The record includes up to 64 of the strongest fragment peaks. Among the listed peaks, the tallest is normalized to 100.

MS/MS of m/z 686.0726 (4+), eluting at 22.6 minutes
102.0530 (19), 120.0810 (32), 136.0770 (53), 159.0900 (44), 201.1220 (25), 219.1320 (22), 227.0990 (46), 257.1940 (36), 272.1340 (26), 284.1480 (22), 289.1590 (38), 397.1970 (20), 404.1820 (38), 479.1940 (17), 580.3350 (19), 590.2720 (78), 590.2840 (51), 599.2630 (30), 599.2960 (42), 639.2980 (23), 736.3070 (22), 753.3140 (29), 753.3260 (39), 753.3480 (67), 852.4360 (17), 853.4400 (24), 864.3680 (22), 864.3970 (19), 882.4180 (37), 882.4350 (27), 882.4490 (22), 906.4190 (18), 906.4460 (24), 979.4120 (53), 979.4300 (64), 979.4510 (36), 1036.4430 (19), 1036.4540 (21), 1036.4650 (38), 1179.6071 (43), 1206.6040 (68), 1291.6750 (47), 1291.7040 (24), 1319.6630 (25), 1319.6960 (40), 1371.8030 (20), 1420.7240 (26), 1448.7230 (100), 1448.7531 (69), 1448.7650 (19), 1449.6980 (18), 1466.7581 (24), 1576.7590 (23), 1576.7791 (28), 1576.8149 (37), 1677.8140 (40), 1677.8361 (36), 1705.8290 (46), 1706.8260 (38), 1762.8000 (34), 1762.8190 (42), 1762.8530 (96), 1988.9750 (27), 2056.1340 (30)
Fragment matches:
mz,ion
289.16,y2 +RN
404.18,y3 +D
590.27,y4 +W
753.33,y5 +Y
979.43,y7 +PE
1036.44,y8 +G
599.26,b5
852.44,b7 +PR
1206.60,b10 +APW
1319.70,b11 +I
1448.72,b12 +E
1576.78,b13 +Q
1705.83,b14 +E
853.44,b14++
1762.85,b15 +G
1988.98,b17 +PE
272.13,y2-NH3
736.31,y5-NH3
864.37,y6-H2O
906.45,b8-NH3
1291.70,a11
1420.72,a12
1677.84,a14
227.10,internal-EP
479.19,internal-EYW
102.05,imm. E
136.08,imm. Y
159.09,imm. W
1706.83,b14 isotope
Proposed peptide: SPREEPRAPWIEQEGPEYWDRN, 0.99
Modifications: none
Elemental formula: C121H173N35O39
Precursor error: -0.6 ppm
Cleavages seen: 12 of 21
Neutral mass: 2740.261 Da
Order not shown by the fragments: S1-E5, P6-R7, A8-W10, P16-E17, R21-N22

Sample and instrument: Sampled organism(s): Homo sapiens. No protease digestion was performed before the peptides were measured. Acquisition was done on TripleTOF 5600.